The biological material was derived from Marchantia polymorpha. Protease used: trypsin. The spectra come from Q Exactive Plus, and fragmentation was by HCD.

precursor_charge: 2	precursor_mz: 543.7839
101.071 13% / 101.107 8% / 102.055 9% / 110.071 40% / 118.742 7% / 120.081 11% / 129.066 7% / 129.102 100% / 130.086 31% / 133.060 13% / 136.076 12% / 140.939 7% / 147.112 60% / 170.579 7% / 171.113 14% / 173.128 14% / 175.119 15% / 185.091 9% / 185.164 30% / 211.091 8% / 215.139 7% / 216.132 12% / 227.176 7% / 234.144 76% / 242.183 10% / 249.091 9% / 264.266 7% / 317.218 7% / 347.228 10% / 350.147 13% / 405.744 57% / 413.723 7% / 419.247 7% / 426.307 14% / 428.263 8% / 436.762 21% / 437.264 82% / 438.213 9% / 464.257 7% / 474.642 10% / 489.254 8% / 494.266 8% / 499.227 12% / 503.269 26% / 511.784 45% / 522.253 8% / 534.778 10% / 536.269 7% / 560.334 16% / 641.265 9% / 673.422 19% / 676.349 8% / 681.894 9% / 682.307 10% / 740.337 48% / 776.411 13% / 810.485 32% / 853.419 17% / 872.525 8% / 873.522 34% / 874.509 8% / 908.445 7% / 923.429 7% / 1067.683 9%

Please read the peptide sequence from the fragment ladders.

Since the precursor at m/z 543.7839 has charge 2+, its neutral mass is 1085.553 Da.

y ions, from the C-terminus, starting at water plus a proton (19.018):
y1 147.112: +128.094 = K
y2 234.144: +87.032 = S
y3 347.228: +113.084 = L/I
y5 560.334: +213.106 = a gap that could be G + R, or N + V
y6 673.422: +113.088 = L/I
y7 810.485: +137.063 = H
Remaining mass between the last y ion and MH+: 276.08 = a gap that could be E + M(+15.99)

The b series is read from the N-terminus and starts from a proton (1.007):
b? 641.265: +640.258 = residues left unassigned
b? 740.337: +99.072 = V
b? 853.419: +113.082 = L/I
From the final b ion to the whole peptide (MH+ minus water): 215.13 = a gap that could be K + S

Joining the ladders at b 641.265 and y 560.334: 114.03 = N

The steps fix [gap 276.08]HLNVLSK, where a mass stands for residues that they leave open. Each L may be isoleucine.

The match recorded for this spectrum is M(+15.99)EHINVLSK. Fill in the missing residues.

- M(+15.99)E: calculated 276.078, observed 276.08
Its calculated mass is 1085.554 Da, and the precursor gives 1085.553.

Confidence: almost certain
Peaks accounted for:
  129.10 y1-H2O
  234.14 y2
  147.11 y1
  405.74 y7++
  740.34 b6
  511.78 prec-CH4SO++
  110.07 imm H
  810.49 y7
  130.09 y1-NH3
  673.42 y6
  853.42 b7
  560.33 y5
  350.15 b3-CH4SO
  216.13 y2-H2O
  534.78 prec-H2O++
  347.23 y3
  641.27 b5
  102.06 imm E
  249.09 a2
  101.11 imm K
  923.43 b8-NH3
  464.26 internal-HINV
  215.14 y4-NH3++